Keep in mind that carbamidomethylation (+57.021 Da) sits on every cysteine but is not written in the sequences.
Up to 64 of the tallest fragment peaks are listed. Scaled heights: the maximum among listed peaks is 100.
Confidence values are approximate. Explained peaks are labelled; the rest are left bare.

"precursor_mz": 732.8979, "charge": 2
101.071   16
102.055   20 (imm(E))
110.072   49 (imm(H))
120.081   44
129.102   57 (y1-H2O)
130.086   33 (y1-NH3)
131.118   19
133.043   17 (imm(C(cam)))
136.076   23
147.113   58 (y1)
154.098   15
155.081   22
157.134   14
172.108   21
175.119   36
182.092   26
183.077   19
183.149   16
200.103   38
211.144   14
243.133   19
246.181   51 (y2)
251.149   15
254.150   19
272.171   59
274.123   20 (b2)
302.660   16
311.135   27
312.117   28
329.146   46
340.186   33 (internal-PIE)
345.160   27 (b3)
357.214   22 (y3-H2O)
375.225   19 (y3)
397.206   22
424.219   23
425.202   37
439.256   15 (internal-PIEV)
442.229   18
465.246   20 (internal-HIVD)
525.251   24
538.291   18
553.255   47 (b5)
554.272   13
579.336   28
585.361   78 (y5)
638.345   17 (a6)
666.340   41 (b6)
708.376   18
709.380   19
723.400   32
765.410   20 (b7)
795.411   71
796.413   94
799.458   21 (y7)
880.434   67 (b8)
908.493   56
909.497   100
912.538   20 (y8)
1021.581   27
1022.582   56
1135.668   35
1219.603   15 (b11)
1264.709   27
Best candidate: LCAAHIVDPIEVK [0.99]
Modifications: only the fixed ones; Elemental formula: C65H109N17O19S; Calculated monoisotopic mass: 1463.7806 Da; Cleavages seen: 9 of 12; Protein: BTB:POZ domain containing protein (EmuJ_000201500, A0A087W0V9); Species: Echinococcus multilocularis

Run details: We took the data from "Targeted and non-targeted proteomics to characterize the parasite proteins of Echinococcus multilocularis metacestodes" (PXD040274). The sample is from Echinococcus multilocularis. Sample details: material: metacestode vesicle tissue; method: nanoLC C18, Q Exactive, data-dependent label-free. Proteolysis: trypsin. The experiment used HCD for fragmentation.